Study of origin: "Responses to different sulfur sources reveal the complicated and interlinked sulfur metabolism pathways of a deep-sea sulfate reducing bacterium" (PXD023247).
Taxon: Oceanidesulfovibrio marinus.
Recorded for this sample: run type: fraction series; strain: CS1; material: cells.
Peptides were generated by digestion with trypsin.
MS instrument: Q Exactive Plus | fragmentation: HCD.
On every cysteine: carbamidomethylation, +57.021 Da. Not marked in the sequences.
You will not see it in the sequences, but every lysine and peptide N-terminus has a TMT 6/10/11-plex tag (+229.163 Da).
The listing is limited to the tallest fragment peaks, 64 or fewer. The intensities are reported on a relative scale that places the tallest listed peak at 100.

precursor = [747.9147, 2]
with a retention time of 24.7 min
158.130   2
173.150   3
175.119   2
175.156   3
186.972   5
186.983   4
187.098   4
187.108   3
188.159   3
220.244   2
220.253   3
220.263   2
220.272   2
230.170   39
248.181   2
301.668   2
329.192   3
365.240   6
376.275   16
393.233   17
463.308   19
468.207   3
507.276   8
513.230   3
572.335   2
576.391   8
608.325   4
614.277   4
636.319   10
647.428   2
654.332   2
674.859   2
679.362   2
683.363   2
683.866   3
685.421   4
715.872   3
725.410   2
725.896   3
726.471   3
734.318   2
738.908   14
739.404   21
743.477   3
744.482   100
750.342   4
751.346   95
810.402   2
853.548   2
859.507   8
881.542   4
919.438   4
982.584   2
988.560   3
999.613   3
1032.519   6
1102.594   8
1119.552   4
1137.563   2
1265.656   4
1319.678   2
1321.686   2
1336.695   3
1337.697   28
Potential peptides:
- YNEDPALSK (prob. 99%)
Modified residues: only the fixed ones | Calculated monoisotopic mass: 1493.8132 Da | Error: +1.1 ppm | Intensity explained: 74% | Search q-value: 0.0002 | Precursor neutral mass: 1493.815 Da
Ions assigned:
y5: 744.48
b4: 751.35
whole tag: 230.17
prec-NH3^2: 739.40
y2: 463.31
b1: 393.23
y1: 376.28
prec-H2O^2: 738.91
b3: 636.32
y8: 1102.59
b2: 507.28
y6: 859.51
y3: 576.39
b7: 1032.52
a1: 365.24
a3: 608.33
b6: 919.44
b8: 1119.55
y5-H2O: 726.47
y7: 988.56
y4: 647.43
b4-NH3: 734.32